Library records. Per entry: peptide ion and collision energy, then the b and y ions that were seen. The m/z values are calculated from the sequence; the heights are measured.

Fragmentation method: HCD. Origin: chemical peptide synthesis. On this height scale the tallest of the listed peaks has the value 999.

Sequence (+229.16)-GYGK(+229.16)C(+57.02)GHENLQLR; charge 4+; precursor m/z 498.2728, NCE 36
175.119 430 y1+
287.192 30 b1+
288.203 100 y2+
406.887 200 b7+++
416.262 160 y3+
432.771 210 b4++
449.901 230 b8+++
455.249 50 y7++
483.759 20 y8++
487.915 230 b9+++
507.276 40 b3+
512.786 220 b5++
525.610 60 b10+++
529.346 150 y4+
541.297 999 b6++
568.296 30 b11+++
568.633 70 y12+++
605.991 50 b12+++
609.826 210 b7++
643.389 460 y5+
674.348 20 b8++
731.369 60 b9++
772.431 410 y6+
852.446 30 y12++
909.490 40 y7+
966.512 30 y8+

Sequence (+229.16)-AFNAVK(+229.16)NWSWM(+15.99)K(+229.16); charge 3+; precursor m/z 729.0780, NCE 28
301.207 461 b1+
376.276 476 y1+
448.276 246 b2+
523.311 77 y2+
545.345 461 b6++
562.319 307 b3+
602.366 692 b7++
633.356 461 b4+
695.406 799 b8++
709.390 138 y3+
727.405 92 y7++
732.424 999 b5+
738.922 661 b9++
796.422 154 y4+
831.961 246 b10++
869.479 61 y10++
905.479 61 b11++
943.013 77 y11++
1089.682 61 b6+
1096.545 92 y6+
1203.725 92 b7+
1389.804 77 b8+
1737.951 46 y10+
1809.951 123 b11+

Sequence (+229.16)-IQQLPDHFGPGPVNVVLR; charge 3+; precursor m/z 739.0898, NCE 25
175.119 72 y1+
288.203 14 y2+
343.254 43 b1+
387.271 29 y3+
471.313 29 b2+
475.793 188 y9++
504.303 58 y10++
531.301 999 b7++
577.838 116 y11++
599.371 72 b3+
600.383 29 y5+
604.835 782 b8++
633.346 883 b9++
646.367 246 y12++
681.872 43 b10++
710.383 174 b11++
712.456 232 b4+
752.407 159 y14++
796.504 130 y7+
808.443 29 b13++
808.949 43 y15++
853.525 58 y8+
865.465 43 b14++
914.999 43 b15++
924.535 246 b6+
937.008 29 y17++
950.578 463 y9+
964.533 58 b16++
1007.600 796 y10+
1021.075 58 b17++
1061.594 116 b7+
1154.668 246 y11+
1208.662 14 b8+
1503.807 14 y14+

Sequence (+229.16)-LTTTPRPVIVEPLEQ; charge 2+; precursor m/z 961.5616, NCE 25
147.076 70 y1+
276.119 60 y2+
343.254 160 b1+
444.302 50 b2+
486.256 390 y4+
545.350 30 b3+
604.882 30 b9++
615.298 40 y5+
646.397 100 b4+
654.416 60 b10++
714.367 20 y6+
718.937 370 b11++
767.464 60 b12++
824.006 220 b13++
888.527 999 b14++
1023.572 30 y9+
1276.726 80 y11+
1307.825 60 b10+
1377.774 30 y12+
1436.867 230 b11+
1478.821 20 y13+
1579.869 60 y14+

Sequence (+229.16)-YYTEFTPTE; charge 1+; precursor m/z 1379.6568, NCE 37
249.108 50 y2+
346.161 60 y3+
393.234 619 b1+
556.297 460 b2+
657.345 410 b3+
786.387 999 b4+
933.456 360 b5+
1034.503 80 b6+

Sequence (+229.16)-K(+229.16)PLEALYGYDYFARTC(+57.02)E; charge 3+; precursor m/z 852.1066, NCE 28
148.060 20 y1+
294.218 150 b1++
308.091 50 y2+
399.286 70 b3++
409.139 40 y3+
463.807 330 b4++
499.326 509 b5++
555.868 999 b6++
565.240 50 y4+
587.428 130 b1+
636.277 100 y5+
637.400 629 b7++
641.264 10 y10++
665.910 400 b8++
722.796 60 y11++
747.442 160 b9++
783.345 140 y6+
804.956 519 b10++
886.487 140 b11++
926.608 20 b4+
946.409 250 y7+
960.021 50 b12++
995.540 40 b13++
997.645 50 b5+
1061.436 140 y8+
1073.590 20 b14++
1110.729 70 b6+
1124.114 20 b15++
1224.499 80 y9+
1281.521 280 y10+
1330.813 20 b8+
1444.584 120 y11+
1557.668 30 y12+
1628.705 20 y13+

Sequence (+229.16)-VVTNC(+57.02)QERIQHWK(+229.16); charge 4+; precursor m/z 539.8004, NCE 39
281.681 10 y2++
329.239 370 b1+
350.211 180 y3++
366.224 10 y6+++
376.276 999 y1+
428.307 509 b2+
470.782 20 y5++
529.355 230 b3+
532.282 20 b11+++
548.833 80 y6++
562.355 959 y2+
608.819 310 b8++
613.354 220 y7++
643.398 180 b4+
665.361 200 b9++
677.383 190 y8++
699.414 110 y3+
729.390 579 b10++
757.398 120 y9++
797.920 120 b11++
803.428 30 b5+
814.420 60 y10++
864.944 40 y11++
1060.529 20 b7+

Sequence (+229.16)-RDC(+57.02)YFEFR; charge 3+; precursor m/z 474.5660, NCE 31
175.119 210 y1+
193.639 40 b1++
251.153 250 b2++
299.653 30 y4++
322.187 719 y2+
331.168 70 b3++
381.184 10 y5++
412.700 60 b4++
451.230 220 y3+
486.234 220 b5++
501.298 90 b2+
550.755 999 b6++
598.298 350 y4+
624.289 160 b7++
761.362 100 y5+
824.392 20 b4+
921.392 100 y6+
971.461 20 b5+
1036.419 20 y7+
1100.503 50 b6+

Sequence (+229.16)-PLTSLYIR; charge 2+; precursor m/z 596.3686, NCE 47
175.119 999 y1+
288.203 110 y2+
327.223 30 b1+
440.307 210 b2+
451.266 70 y3+
541.355 260 b3+
564.350 50 y4+
628.387 519 b4+
651.382 60 y5+
741.471 200 b5+
752.430 50 y6+
865.514 40 y7+
904.534 30 b6+

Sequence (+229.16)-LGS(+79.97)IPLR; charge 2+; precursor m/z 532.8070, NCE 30
175.119 729 y1+
288.203 30 y2+
343.254 689 b1+
385.256 999 y3+
400.276 80 b2+
498.340 609 y4+
567.274 60 b3+
680.358 70 b4+
890.495 80 b6+

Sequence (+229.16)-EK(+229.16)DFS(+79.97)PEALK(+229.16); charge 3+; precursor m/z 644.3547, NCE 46
358.739 40 b2++
359.213 150 b1+
376.276 539 y1+
416.252 999 b3++
489.360 290 y2+
489.787 50 b4++
560.397 230 y3+
689.440 70 y4+
786.492 150 y5+
831.498 90 b3+
978.566 10 b4+

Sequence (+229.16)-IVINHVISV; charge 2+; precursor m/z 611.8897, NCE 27
205.118 20 y2+
318.202 30 y3+
403.758 859 b5++
442.323 10 b2+
453.292 999 b6++
509.834 569 b7++
553.350 180 b8++
555.407 10 b3+
669.450 120 b4+
806.509 70 b5+
905.577 30 b6+